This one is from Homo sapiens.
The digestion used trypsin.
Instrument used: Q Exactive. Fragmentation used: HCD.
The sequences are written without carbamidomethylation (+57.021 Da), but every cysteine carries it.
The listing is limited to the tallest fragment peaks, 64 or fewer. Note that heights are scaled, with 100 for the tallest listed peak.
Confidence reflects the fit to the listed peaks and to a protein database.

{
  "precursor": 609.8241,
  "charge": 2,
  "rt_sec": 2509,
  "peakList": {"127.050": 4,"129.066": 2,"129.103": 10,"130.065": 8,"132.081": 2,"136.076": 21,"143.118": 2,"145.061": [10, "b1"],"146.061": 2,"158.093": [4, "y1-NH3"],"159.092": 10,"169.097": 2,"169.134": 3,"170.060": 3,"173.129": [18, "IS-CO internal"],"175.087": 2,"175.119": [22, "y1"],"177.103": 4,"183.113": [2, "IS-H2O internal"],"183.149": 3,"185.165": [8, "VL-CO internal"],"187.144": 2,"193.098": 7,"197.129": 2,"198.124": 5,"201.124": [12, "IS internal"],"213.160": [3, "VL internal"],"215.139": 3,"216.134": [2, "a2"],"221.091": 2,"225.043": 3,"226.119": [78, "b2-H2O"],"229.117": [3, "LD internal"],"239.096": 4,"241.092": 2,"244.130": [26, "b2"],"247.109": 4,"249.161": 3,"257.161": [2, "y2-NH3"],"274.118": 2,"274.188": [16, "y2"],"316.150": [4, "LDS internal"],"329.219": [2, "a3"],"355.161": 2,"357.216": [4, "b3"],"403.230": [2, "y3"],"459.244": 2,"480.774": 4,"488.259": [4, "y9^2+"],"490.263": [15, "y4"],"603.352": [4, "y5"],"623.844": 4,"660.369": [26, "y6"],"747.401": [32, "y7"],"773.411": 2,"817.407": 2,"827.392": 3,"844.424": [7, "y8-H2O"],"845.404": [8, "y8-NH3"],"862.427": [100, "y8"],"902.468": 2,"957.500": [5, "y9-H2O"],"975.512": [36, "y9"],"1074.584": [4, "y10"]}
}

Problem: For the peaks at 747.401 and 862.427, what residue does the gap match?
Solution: The match is aspartate (D): gap 115.026, residue mass 115.027.

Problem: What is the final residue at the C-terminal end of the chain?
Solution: Arginine (R).

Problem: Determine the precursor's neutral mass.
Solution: 1217.634 Da, where the mass equals 2 times (m/z − 1.00728).

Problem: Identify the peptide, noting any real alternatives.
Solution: [+43.0058]-TVLDSGISEVR
How sure: 85%
Alternatives: -

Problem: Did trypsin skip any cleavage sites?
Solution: None present.